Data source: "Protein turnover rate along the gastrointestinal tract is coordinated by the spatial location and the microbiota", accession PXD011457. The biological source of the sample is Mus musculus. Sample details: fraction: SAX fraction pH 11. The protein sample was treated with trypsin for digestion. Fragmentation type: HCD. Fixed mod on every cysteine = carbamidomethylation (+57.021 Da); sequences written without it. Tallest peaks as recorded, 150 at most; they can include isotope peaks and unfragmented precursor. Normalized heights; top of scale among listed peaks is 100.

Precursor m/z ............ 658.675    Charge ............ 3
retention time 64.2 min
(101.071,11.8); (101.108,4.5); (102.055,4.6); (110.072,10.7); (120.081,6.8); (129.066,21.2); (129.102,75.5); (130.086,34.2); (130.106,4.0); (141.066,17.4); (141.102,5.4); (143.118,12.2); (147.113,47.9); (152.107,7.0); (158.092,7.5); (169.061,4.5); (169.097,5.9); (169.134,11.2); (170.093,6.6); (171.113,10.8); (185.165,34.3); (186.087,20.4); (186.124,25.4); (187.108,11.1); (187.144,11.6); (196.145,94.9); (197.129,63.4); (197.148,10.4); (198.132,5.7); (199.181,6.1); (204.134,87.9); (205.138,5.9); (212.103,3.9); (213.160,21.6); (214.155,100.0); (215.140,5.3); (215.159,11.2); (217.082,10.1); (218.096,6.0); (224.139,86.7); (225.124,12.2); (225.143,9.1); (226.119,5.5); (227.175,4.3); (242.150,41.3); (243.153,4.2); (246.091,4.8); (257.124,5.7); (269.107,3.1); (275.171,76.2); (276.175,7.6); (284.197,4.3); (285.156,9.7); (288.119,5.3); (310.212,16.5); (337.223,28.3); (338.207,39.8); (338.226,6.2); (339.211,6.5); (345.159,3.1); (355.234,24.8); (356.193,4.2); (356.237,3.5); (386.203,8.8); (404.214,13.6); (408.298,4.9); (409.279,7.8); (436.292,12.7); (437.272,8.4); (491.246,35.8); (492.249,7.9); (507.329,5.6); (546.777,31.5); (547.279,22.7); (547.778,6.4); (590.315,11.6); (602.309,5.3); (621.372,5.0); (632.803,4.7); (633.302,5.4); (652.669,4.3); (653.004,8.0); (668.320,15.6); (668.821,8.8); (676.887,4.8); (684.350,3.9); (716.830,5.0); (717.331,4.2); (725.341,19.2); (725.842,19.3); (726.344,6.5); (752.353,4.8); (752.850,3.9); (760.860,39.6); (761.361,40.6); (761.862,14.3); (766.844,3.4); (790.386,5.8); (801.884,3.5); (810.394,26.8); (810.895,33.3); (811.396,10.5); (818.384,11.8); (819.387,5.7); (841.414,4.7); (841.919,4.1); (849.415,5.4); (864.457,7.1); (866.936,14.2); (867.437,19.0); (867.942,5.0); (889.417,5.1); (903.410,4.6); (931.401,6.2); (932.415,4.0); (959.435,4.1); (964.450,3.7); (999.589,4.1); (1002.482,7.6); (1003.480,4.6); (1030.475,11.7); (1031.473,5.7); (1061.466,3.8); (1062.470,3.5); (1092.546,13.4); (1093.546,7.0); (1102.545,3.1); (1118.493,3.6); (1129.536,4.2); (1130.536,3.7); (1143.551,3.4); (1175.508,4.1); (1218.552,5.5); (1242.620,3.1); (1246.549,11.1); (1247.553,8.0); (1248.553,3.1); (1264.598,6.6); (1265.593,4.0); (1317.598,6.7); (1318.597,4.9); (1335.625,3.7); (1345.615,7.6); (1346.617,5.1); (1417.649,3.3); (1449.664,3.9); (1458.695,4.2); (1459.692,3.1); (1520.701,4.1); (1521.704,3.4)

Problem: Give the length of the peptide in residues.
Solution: It contains 19 residues.

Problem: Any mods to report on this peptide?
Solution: The answer is no.

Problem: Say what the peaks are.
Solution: y_1 = 147.113; y_2 = 204.134; y_3 = 275.171; y_4 = 404.214; y_5 = 491.246; y_6 = 590.315; y_8 = 849.415; y_10 = 1092.546; y_10++ = 546.777; y_12 = 1264.598; y_12++ = 632.803; y_13 = 1335.625; y_13++ = 668.320; y_14 = 1449.664; y_14++ = 725.341; y_15 = 1520.701; y_15++ = 760.860; y_16++ = 810.394; y_17++ = 866.936; b_2 = 242.150; b_3 = 355.234; y_1-H2O = 129.102; y_1-NH3 = 130.086; y_2-H2O = 186.124; y_2-NH3 = 187.108; y_4-H2O = 386.203; y_14-NH3++ = 716.830; y_15-NH3++ = 752.353; y_16-NH3++ = 801.884; b_2-H2O = 224.139; b_2-NH3 = 225.124; b_3-H2O = 337.223; b_3-NH3 = 338.207; b_4-H2O = 436.292; b_4-NH3 = 437.272; b_5-H2O = 507.329; b_6-H2O = 621.372; b_9-H2O = 864.457; b_16-H2O++ = 841.414; a_1 = 101.071; a_2 = 214.155; precursor-H2O+++ = 652.669; precursor-NH3+++ = 653.004; internal AG = 129.066; internal VA-CO = 143.118; internal AN-CO = 158.092; internal VA = 171.113; internal IV-CO = 185.165; internal AN = 186.087; internal LI-CO = 199.181; internal IV = 213.160; internal SE = 217.082; internal LI = 227.175; internal ANA = 257.124; internal IVA = 284.197; internal VAN = 285.156; internal SEA = 288.119; internal VANA = 356.193; immonium K = 101.108; immonium E = 102.055; y_1-H2O 13C = 130.106; y_2 13C = 205.138; a_2 13C = 215.159; b_2-H2O 13C = 225.143; b_2 13C = 243.153; y_3 13C = 276.175; b_3-H2O 13C = 338.226; b_3-NH3 13C = 339.211; b_3 13C = 356.237; y_5 13C = 492.249; y_10++ 13C = 547.279; y_10++ 13C2 = 547.778; y_12++ 13C = 633.302; y_13++ 13C = 668.821; y_14-NH3++ 13C = 717.331; y_14++ 13C = 725.842; y_14++ 13C2 = 726.344; y_15-NH3++ 13C = 752.850; y_15++ 13C = 761.361; y_15++ 13C2 = 761.862; y_16++ 13C = 810.895; y_16++ 13C2 = 811.396; b_16-H2O++ 13C = 841.919; y_17++ 13C = 867.437; y_17++ 13C2 = 867.942; y_10 13C = 1093.546; y_12 13C = 1265.593; y_15 13C = 1521.704

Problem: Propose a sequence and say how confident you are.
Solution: QLIVANAGDSRCVVSEAGK
Probability correct: 99%

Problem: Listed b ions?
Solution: b2 and b3.

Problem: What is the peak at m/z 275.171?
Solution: m/z 275.171, ion y_3, the last 3 residues (AGK), charge 1+.